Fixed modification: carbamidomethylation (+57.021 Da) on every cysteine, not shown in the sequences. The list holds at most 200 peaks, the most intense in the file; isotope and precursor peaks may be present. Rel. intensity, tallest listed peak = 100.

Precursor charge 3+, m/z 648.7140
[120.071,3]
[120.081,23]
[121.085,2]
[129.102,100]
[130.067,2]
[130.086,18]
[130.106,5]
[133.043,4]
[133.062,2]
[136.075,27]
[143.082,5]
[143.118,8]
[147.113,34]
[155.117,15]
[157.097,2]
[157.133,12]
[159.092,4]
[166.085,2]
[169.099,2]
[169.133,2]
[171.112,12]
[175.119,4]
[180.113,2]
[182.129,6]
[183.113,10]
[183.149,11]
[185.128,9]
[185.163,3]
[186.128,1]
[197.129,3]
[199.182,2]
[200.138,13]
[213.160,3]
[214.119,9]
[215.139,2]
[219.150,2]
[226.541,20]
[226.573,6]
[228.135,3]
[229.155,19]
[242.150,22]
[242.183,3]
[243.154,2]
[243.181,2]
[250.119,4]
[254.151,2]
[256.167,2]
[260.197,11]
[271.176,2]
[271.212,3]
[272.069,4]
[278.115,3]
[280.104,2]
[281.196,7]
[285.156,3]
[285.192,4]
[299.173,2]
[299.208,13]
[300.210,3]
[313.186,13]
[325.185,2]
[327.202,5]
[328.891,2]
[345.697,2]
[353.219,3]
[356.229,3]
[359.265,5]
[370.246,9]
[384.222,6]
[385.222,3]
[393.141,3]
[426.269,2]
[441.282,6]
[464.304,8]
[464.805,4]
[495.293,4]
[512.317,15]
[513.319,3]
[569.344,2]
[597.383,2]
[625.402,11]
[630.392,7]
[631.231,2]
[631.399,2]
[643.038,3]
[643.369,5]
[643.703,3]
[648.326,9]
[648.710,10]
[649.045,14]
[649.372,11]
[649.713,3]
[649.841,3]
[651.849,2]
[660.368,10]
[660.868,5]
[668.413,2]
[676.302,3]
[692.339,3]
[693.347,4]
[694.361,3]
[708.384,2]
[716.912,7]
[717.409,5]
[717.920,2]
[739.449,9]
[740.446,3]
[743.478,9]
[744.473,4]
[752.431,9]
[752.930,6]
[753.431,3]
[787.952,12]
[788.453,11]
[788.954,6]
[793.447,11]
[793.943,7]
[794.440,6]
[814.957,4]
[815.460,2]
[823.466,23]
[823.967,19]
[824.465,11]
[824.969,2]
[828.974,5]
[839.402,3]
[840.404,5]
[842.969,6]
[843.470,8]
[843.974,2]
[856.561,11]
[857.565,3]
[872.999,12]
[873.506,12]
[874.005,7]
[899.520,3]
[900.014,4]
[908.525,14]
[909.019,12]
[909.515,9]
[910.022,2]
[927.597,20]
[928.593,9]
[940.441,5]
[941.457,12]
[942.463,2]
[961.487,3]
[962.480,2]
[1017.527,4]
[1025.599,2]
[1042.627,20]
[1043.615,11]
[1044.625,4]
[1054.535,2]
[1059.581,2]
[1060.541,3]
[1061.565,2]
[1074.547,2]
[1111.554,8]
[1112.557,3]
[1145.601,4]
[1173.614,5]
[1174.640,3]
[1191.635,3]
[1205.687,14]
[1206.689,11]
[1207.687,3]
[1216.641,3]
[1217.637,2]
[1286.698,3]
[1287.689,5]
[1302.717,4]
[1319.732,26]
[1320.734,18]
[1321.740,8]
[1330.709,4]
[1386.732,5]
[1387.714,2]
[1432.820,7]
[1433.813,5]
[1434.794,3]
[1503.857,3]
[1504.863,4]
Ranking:
1. KAVAAAINYDALIRDVLK [0.99]
Calculated monoisotopic mass: 1943.1204 Da
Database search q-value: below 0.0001
Observed mass: 1943.120 Da
Fragment annotation:
129.102: y1-H2O+
130.086: y1-NH3+
130.106: y1-H2O+ isotope
136.075: immonium Y
143.082: internal-AA
143.118: internal-AV-CO
147.113: y1+
157.133: internal-AI-CO
171.112: internal-AV
182.129: b2-H2O+
183.113: b2-NH3+
185.128: internal-AI
185.163: internal-VL-CO
200.138: b2+
213.160: internal-VL
214.119: internal-AAA
228.135: internal-IN
242.150: internal-AVA
243.154: internal-AVA isotope
250.119: internal-NY-CO
256.167: internal-AAI
260.197: y2+
271.212: a3+
278.115: internal-NY
281.196: b3-H2O+
299.173: internal-AIN
299.208: b3+
300.210: b3+ isotope
313.186: internal-AVAA
327.202: internal-AAAI
353.219: b4-NH3+
359.265: y3+
370.246: b4+
385.222: internal-IRD
393.141: internal-NYD
441.282: b5+
464.304: y8++
464.805: y8++ isotope
495.293: b6-NH3+
512.317: b6+
513.319: b6+ isotope
625.402: b7+
630.392: y5+
631.399: y5+ isotope
643.038: precursor-NH3+++
643.369: precursor-NH3+++ isotope
643.703: precursor-NH3+++ 2nd isotope
648.710: precursor+++
649.045: precursor+++ isotope
651.849: y11-NH3++
660.368: y11++
660.868: y11++ isotope
716.912: y12++
717.409: y12++ isotope
739.449: b8+
740.446: b8+ isotope
743.478: y6+
752.431: y13++
752.930: y13++ isotope
753.431: y13++ 2nd isotope
787.952: y14++
788.453: y14++ isotope
788.954: y14++ 2nd isotope
793.447: b15++
793.943: b15++ isotope
794.440: b15++ 2nd isotope
814.957: y15-NH3++
815.460: y15-NH3++ isotope
823.466: y15++
823.967: y15++ isotope
824.465: y15++ 2nd isotope
824.969: y15++ 3rd isotope
842.969: b16++
843.470: b16++ isotope
843.974: b16++ 2nd isotope
856.561: y7+
857.565: y7+ isotope
872.999: y16++
873.506: y16++ isotope
874.005: y16++ 2nd isotope
899.520: b17++
900.014: y17-NH3++
908.525: y17++
909.019: y17++ isotope
909.515: y17++ 2nd isotope
910.022: y17++ 3rd isotope
927.597: y8+
928.593: y8+ isotope
1017.527: b10+
1025.599: y9-NH3+
1042.627: y9+
1205.687: y10+
1206.689: y10+ isotope
1207.687: y10+ 2nd isotope
1302.717: y11-NH3+
1319.732: y11+
1320.734: y11+ isotope
1321.740: y11+ 2nd isotope
1432.820: y12+
1433.813: y12+ isotope
1503.857: y13+
1504.863: y13+ isotope

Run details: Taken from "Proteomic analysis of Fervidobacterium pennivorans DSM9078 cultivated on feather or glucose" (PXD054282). Organism: Fervidobacterium pennivorans DSM 9078. The sample: strain: DSM 9078; genome: CP003260. The proteins underwent trypsin digestion. Spectra from Orbitrap Exploris 480.